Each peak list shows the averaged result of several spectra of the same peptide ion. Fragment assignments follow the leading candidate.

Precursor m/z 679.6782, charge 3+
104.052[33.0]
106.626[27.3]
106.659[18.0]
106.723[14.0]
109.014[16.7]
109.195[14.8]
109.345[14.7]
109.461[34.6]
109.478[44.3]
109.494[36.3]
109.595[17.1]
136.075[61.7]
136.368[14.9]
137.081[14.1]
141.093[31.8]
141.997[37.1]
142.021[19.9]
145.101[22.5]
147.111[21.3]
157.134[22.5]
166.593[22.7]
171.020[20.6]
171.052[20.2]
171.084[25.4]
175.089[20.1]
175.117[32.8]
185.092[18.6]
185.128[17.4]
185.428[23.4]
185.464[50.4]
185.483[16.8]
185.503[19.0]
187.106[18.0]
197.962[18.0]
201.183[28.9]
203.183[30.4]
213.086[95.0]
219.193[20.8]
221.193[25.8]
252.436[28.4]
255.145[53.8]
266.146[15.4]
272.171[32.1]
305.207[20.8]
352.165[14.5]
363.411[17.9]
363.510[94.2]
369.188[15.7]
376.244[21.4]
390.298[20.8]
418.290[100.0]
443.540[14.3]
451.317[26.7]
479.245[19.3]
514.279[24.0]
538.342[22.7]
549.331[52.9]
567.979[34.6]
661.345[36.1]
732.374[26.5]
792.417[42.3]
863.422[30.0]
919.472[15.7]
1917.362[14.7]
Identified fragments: {"104.05": "M immonium", "175.12": "y1", "185.09": "y3-17(2+)", "255.15": "y2-17", "272.17": "y2", "305.21": "intact tag", "369.19": "y3-17", "390.30": "a1", "418.29": "b1", "514.28": "y4", "549.33": "b2", "661.35": "y5", "732.37": "y6", "792.42": "b4", "863.42": "y7"}
Matches:
  (itraq8)-IMENPDVAMAFQNPR [almost certain]
Formula: C81[13C]7H141N24[15N]O26S2
Matched intensity: 29%
Backbone bonds with an ion: 9 of 14
Protein: Protein TIC 40, chloroplastic (TIC40, Q9FMD5)

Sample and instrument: The sample was sourced from Arabidopsis thaliana. Fragmentation type: HCD.